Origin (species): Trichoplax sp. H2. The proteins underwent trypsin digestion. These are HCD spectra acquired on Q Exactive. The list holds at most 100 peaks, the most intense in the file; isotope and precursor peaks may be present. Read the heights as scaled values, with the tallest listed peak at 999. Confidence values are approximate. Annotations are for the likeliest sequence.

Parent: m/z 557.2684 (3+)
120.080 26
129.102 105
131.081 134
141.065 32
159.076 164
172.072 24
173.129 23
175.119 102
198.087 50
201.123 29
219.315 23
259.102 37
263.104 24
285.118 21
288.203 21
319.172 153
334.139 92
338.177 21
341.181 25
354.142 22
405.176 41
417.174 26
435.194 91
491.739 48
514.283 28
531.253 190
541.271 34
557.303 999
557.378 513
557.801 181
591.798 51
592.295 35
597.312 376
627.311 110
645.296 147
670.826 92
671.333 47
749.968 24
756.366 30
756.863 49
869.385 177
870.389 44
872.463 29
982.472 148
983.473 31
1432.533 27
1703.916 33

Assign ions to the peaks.
mz,ion
175.119,y1 +R
319.172,y3 +SG
531.253,y5 +PD
645.296,y6 +N
869.385,y8 +SH
435.194,y8²⁺
982.472,y9 +I
491.739,y9²⁺
541.271,y10²⁺ +V
591.798,y11²⁺ +T
627.311,y12²⁺ +A
670.826,y13²⁺ +S
756.366,y15²⁺ +GN
159.076,b2 +AS
417.174,b5 +GNS
141.065,b2-H2O
198.087,b3-H2O
131.081,a2
172.072,internal GN
173.129,internal TV-CO
201.123,internal TV
259.102,internal SGN
592.295,y11²⁺+i
671.333,y13²⁺+i
756.863,y15²⁺+i
870.389,y8+i
983.473,y9+i

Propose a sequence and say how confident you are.
ASGNSATVISHNPDSGR [99%]

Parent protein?
Large ribosomal subunit protein uL2 (TRIADDRAFT_36990, B3RM23, Trichoplax adhaerens), residues 129 to 145.

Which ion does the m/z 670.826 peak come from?
Ion: y13²⁺. m/z: 670.826. Corresponds to the last 13 residues (SATVISHNPDSGR), charge 2+.

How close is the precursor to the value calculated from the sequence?
Calc. m/z 557.2678, error +1.1 ppm.